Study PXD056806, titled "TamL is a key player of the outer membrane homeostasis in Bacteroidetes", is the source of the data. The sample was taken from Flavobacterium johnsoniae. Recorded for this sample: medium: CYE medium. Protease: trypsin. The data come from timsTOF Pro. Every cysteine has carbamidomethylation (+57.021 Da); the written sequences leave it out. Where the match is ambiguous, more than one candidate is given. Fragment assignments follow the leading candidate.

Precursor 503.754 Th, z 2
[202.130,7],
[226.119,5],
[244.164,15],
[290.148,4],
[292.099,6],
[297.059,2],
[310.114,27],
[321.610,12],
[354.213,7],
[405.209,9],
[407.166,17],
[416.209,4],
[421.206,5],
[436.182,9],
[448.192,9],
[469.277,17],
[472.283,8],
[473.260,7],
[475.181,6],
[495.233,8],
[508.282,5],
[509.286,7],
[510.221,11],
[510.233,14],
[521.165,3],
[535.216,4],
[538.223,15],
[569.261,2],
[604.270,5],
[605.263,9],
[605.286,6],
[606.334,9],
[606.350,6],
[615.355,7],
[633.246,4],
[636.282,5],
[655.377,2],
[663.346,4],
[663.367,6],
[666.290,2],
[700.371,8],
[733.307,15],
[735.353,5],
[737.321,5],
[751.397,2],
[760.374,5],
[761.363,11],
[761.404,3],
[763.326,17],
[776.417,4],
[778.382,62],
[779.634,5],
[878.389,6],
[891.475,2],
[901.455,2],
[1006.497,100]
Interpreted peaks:
m/z 244.164: y2
m/z 469.277: y4
m/z 606.334: y5
m/z 663.367: y6
m/z 778.382: y7
m/z 891.475: y8
m/z 538.223: b5
m/z 763.326: b7
m/z 354.213: y3-H2O
m/z 760.374: y7-H2O
m/z 761.363: y7-NH3
m/z 510.233: a5
m/z 495.233: precursor-NH3^2
m/z 1006.497: precursor
m/z 310.114: internal DGH
m/z 407.166: internal DGHP
Putative IDs:
- DIDGHPQPK, 99%
PTMs: none
Monoisotopic mass: 1005.4880 Da
Protein: RagB/SusD domain protein (Fjoh_0404, A5FMX2)
Species: Flavobacterium johnsoniae
Precursor neutral mass: 1005.493 Da
Residues the ladder does not order: P6-Q7, P8-K9